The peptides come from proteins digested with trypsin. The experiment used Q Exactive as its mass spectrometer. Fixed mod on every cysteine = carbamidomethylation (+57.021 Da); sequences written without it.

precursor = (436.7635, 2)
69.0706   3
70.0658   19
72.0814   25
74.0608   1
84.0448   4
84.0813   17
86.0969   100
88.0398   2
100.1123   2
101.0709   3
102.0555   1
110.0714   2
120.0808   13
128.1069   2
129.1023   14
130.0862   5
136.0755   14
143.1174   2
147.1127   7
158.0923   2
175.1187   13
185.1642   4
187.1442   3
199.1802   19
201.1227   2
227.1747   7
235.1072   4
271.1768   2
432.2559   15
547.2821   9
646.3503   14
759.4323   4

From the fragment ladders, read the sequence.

A precursor at m/z 436.7635 with charge 2+ means a neutral mass of 871.512 Da.

y ladder, starting at 19.018 for water plus a proton, read from the C-terminus:
y1 175.1187: +156.1009 = R
y ion 432.2559: +257.1372 = a gap that fits E + K, or R + T (order open)
y ion 547.2821: +115.0262 = D
y ion 646.3503: +99.0682 = V
y ion 759.4323: +113.0820 = L/I
Last y -> MH+ (whole peptide): 113.09 = L/I

That gives LLVD[257.1372]R; these steps do not settle the rest. I and L are not distinguished.

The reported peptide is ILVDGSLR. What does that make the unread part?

257.1372 = GSL (calculated 257.138)
The peptide's calculated mass is 871.513 Da.

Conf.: 0.99
Interpreted peaks: 175.1187 -> y1, 432.2559 -> y4, 547.2821 -> y5, 646.3503 -> y6, 759.4323 -> y7, 227.1747 -> b2, 158.0923 -> y1-17, 271.1768 -> y2-17, 199.1802 -> a2, 201.1227 -> SL internal, 72.0814 -> immonium V, 86.0969 -> immonium L/I, 88.0398 -> immonium D